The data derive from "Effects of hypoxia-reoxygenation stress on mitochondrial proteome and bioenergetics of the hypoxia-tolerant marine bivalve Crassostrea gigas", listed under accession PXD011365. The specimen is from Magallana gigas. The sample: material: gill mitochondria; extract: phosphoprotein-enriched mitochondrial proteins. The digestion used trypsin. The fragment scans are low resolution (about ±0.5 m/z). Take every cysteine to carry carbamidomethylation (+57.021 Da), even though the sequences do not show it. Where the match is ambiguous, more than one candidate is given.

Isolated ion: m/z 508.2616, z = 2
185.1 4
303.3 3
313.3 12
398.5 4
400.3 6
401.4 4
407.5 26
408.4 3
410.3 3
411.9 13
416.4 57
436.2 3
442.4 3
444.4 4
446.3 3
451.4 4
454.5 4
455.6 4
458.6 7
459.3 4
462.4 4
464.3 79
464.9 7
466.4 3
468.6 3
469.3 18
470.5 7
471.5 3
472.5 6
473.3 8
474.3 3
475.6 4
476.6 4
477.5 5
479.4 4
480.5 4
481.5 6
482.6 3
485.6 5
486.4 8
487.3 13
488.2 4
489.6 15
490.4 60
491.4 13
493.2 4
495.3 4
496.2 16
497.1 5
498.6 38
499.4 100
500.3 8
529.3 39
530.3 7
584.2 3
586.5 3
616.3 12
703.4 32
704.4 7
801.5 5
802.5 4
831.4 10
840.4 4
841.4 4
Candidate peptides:
* AIQSSPEQR, near certain, 99%
Calculated mass: 1014.5094 Da
Matched intensity: 47%
Bond coverage: 5 of 8
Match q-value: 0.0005
Protein match: Forkhead box protein O (CGI_10007980, K1QQA0)
Peak identities: 499.4 precursor-H2O^2; 416.4 y7^2; 529.3 y4; 703.4 y6; 407.5 y7-H2O^2; 469.3 b5-H2O; 487.3 b5; 616.3 y5; 313.3 b3; 831.4 y7; 530.3 y4 isotope; 704.4 y6 isotope; 470.5 b5-H2O isotope; 400.3 b4; 185.1 b2; 459.3 a5; 488.2 b5 isotope; 303.3 y2